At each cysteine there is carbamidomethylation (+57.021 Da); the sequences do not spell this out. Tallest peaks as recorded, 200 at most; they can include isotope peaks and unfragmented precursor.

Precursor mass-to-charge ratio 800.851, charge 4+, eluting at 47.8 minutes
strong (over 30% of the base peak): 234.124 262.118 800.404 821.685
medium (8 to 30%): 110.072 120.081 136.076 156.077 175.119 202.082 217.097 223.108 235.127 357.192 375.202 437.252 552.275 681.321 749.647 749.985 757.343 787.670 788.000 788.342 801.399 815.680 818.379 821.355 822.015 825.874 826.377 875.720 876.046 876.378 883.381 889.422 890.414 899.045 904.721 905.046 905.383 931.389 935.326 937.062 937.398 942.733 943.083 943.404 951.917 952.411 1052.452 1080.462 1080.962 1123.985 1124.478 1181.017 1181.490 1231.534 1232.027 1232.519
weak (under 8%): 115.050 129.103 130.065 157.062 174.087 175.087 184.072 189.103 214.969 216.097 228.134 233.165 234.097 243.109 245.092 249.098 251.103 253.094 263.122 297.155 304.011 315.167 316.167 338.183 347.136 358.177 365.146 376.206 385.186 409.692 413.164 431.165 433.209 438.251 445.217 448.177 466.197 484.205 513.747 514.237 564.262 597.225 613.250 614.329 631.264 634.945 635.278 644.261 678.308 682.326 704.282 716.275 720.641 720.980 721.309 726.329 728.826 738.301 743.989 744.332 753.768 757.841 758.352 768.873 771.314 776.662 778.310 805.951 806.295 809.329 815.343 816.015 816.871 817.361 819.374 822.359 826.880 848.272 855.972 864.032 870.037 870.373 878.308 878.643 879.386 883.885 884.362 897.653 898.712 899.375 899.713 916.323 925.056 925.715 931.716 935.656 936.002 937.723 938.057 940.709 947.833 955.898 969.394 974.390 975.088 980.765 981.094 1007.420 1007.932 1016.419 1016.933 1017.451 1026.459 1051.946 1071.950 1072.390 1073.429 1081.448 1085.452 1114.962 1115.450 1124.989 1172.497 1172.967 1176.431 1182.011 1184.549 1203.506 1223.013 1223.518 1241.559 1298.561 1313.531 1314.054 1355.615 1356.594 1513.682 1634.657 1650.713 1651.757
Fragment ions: 175.119 = y1; 338.183 = y2; 437.252 = y3; 552.275 = y4; 681.321 = y5; 818.379 = y6; 409.692 = y6++; 889.422 = y7; 445.217 = y7++; 1026.459 = y8; 513.747 = y8++; 564.262 = y9++; 1184.549 = y10; 1241.559 = y11; 1355.615 = y13; 678.308 = y13++; 728.826 = y14++; 1513.682 = y15; 757.343 = y15++; 1650.713 = y16; 825.874 = y16++; 883.381 = y17++; 1016.419 = y19++; 1051.946 = y20++; 1080.462 = y21++; 720.641 = y21+++; 1123.985 = y22++; 749.647 = y22+++; 1181.017 = y23++; 787.670 = y23+++; 1231.534 = y24++; 821.355 = y24+++; 875.720 = y25+++; 1356.594 = y26++; 904.721 = y26+++; 942.733 = y27+++; 262.118 = b2; 375.202 = b3; 1298.561 = b12; 951.917 = b18++; 634.945 = b18+++; 771.314 = b23+++; 816.871 = y16-H2O++; 817.361 = y16-NH3++; 1007.420 = y19-H2O++; 1071.950 = y21-NH3++; 1114.962 = y22-H2O++; 1172.497 = y23-NH3++; 1223.013 = y24-NH3++; 245.092 = b2-NH3; 357.192 = b3-H2O; 358.177 = b3-NH3; 1081.448 = b10-NH3; 943.404 = b18-NH3++; 234.124 = a2; 115.050 = int(GG); 174.087 = int(NS-CO); 184.072 = int(NS-H2O); 202.082 = int(NS); 216.097 = int(TN); 223.108 = int(SY-CO); 228.134 = int(IN); 251.103 = int(SY); 253.094 = int(HD); 297.155 = int(INS-H2O); 315.167 = int(INS); 347.136 = int(NSY-H2O); 365.146 = int(NSY); 466.197 = int(NSYT); 110.072 = immonium H; 120.081 = immonium F; 136.076 = immonium Y; 235.127 = a2 isotope; 263.122 = b2 isotope; 376.206 = b3 isotope; 438.251 = y3 isotope; 635.278 = b18+++ isotope; 682.326 = y5 isotope; 720.980 = y21+++ isotope; 721.309 = y21+++ 2nd isotope; 749.985 = y22+++ isotope; 757.841 = y15++ isotope; 788.000 = y23+++ isotope; 821.685 = y24+++ isotope; 822.015 = y24+++ 2nd isotope; 826.377 = y16++ isotope; 826.880 = y16++ 2nd isotope; 883.885 = y17++ isotope; 952.411 = b18++ isotope; 1052.452 = y20++ isotope; 1080.962 = y21++ isotope; 1124.478 = y22++ isotope; 1124.989 = y22++ 2nd isotope; 1223.518 = y24-NH3++ isotope; 1232.027 = y24++ isotope; 1232.519 = y24++ 2nd isotope
Candidate peptides:
1) NFINSYTNSGAEHDHGTGGGGTHAHEDVYR | 0.99
Modified residues: none
Formula: C134H190N44O49
Theoretical neutral mass: 3199.3728 Da
Matched intensity: 61%
Bond coverage: 28 of 29
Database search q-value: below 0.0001
Taxon: Helicobacter cinaedi
Neutral mass: 3199.375 Da

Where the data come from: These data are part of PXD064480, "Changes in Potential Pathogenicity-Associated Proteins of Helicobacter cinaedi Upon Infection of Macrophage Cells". The analysed material came from Helicobacter cinaedi CCUG 18818 = ATCC BAA-847. Sample conditions: strain: ATCC BAA-847. Protein cleavage by trypsin. Run on Q Exactive HF.